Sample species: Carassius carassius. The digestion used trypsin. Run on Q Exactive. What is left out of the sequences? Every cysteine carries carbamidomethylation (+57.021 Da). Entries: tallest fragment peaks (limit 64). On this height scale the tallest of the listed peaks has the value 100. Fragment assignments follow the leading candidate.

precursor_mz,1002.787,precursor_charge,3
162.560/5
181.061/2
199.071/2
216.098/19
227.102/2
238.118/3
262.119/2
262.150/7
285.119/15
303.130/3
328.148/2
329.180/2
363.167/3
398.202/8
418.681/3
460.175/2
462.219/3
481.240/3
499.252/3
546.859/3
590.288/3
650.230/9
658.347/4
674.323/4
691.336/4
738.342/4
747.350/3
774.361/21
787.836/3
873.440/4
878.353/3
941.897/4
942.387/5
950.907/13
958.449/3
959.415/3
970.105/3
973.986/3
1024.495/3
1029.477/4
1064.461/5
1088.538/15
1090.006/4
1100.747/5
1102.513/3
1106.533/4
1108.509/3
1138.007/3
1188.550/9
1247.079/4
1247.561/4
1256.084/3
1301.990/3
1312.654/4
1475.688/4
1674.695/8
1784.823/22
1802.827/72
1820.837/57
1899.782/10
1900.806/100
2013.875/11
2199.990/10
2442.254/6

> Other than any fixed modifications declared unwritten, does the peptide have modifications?
Yes, the peptide bears phosphorylation on S20.

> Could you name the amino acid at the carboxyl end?
K, lysine.

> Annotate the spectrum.
199.071 = b2-NH3; 216.098 = b2; 227.102 = internal PE; 262.119 = internal FN; 285.119 = b3-H2O; 303.130 = b3; 328.148 = internal PET; 329.180 = y3-H2O; 363.167 = internal NTF; 398.202 = b4-H2O; 462.219 = y4; 499.252 = b5-H2O; 738.342 = y14-H3PO4^2+; 774.361 = y7; 941.897 = y17-H2O^2+; 942.387 = y17-NH3^2+; 950.907 = y17^2+; 958.449 = y18-H3PO4^2+; 1024.495 = b19-H2O^2+; 1064.461 = y19^2+; 1088.538 = b10-H2O; 1106.533 = b10; 1108.509 = y10-H3PO4; 1138.007 = y20^2+; 1247.079 = y23-H3PO4^2+; 1475.688 = y14-H3PO4; 1674.695 = y15; 1802.827 = y17-H3PO4; 1900.806 = y17; 2013.875 = y18

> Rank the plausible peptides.
SQSLTNTFNIPETPAAQHQS[Phospho]PSQDEAK
Probability: 95%
Next best: SQSLTNTFNIPET[Phospho]PAAQHQSPSQDEAK 5%

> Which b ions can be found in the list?
b2, b3 and b10.

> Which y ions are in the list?
y4, y7, y15, y17, y18, y19 and y20.